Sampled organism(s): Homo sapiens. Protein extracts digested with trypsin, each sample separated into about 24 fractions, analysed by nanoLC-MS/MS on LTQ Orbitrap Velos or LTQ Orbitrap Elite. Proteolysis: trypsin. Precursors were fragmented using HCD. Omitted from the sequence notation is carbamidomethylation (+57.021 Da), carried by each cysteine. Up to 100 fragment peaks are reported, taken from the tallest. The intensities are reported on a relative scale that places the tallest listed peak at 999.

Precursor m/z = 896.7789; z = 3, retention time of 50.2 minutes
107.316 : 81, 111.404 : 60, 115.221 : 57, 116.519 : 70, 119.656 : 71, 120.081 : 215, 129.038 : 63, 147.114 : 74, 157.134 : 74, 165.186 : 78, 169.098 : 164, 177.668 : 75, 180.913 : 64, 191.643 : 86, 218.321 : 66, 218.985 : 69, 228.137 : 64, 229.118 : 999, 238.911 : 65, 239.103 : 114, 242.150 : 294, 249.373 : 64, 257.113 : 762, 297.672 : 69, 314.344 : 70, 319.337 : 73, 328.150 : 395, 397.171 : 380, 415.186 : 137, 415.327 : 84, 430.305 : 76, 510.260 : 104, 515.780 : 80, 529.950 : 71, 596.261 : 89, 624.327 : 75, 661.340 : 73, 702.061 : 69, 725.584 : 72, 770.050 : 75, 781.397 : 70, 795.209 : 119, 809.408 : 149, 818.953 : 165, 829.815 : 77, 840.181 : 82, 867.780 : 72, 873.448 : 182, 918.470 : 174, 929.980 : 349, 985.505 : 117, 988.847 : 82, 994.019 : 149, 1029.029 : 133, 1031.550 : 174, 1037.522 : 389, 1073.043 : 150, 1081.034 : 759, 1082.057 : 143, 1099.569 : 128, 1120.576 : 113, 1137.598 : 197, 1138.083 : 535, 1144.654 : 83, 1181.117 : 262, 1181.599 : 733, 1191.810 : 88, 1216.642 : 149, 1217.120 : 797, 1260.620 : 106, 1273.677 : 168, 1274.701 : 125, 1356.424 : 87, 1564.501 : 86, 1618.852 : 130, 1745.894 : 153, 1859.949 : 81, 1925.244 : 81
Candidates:
- [+42.0106]-DVASLSSQLQDTQELLQEETRQK | high
Modifications: acetylation on the N-terminus
Formula: C111H186N32O45
Calculated monoisotopic mass: 2687.3250 Da
Precursor mass error: -3.8 ppm
Intensity explained: 51%
Species: Homo sapiens
Precursor neutral mass: 2687.315 Da
Order not fixed by the main ion series: D1-V2, D11-Q13, Q17-Q22
Interpreted peaks: 229.118 is a2, 257.113 is b2, 1081.034 is y18++, 328.150 is b3, 1037.522 is y17++, 397.171 is b4-H2O, 929.980 is y15++, 242.150 is int QL, 1181.117 is y20++, 1137.598 is y19++, 873.448 is y14++, 918.470 is y7, 1031.550 is y8, 1273.677 is y10, 1745.894 is y14, 1216.642 is y21++, 809.408 is y13++, 994.019 is y16++, 415.186 is b4, 1029.029 is y17-NH3++, 985.505 is y16-NH3++, 239.103 is b2-H2O, 510.260 is b5-H2O, 1144.654 is y9, 147.114 is y1